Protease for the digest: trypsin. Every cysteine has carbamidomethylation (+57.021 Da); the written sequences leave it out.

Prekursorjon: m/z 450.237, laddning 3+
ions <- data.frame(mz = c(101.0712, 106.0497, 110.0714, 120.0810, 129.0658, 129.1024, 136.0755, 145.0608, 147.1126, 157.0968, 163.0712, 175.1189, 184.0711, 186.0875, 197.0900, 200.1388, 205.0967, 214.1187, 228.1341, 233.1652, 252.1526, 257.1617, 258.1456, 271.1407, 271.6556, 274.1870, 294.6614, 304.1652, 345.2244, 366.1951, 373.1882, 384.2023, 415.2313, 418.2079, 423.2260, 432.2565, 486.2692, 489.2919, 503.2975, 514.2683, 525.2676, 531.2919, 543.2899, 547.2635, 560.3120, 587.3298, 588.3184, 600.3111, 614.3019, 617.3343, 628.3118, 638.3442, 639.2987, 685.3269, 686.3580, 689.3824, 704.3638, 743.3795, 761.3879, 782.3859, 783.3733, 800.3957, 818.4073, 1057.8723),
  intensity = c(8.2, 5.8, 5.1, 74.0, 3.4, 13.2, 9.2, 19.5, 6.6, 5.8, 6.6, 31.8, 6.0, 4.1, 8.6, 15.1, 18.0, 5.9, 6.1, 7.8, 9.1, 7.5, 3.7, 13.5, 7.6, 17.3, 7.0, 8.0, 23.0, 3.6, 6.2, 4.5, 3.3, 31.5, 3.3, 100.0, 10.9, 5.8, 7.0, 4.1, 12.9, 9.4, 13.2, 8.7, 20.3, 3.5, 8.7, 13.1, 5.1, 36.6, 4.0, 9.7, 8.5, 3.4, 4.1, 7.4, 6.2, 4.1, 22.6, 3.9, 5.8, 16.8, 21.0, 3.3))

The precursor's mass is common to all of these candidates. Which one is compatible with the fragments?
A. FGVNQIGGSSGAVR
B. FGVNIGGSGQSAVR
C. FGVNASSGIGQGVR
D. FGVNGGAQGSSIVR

B, which is FGVNIGGSGQSAVR.

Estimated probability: 99%
Marked peaks: y4 432.2565 | immonium F 120.0810 | y6 617.3343 | y1 175.1189 | b4 418.2079 | y3 345.2244 | y8 761.3879 | y9 818.4073 | y5 560.3120 | int(GS) 145.0608 | b2 205.0967 | y2 274.1870 | y9-H2O 800.3957 | int(NI-CO) 200.1388 | int(GVN) 271.1407 | int(GV-CO) 129.1024 | y5-NH3 543.2899 | y6-NH3 600.3111 | b5 531.2919 | b6 588.3184 | immonium Q 101.0712 | b3 304.1652 | y5-H2O++ 271.6556 | y2-NH3 257.1617 | a5 503.2975 | y7 704.3638 | int(NI) 228.1341 | int(VN) 214.1187 | int(GV) 157.0968 | b5-NH3 514.2683 | int(GQ) 186.0875 | y7-H2O 686.3580 | y8-H2O 743.3795 | b7-NH3 628.3118 | int(SAV) 258.1456 | y4-NH3 415.2313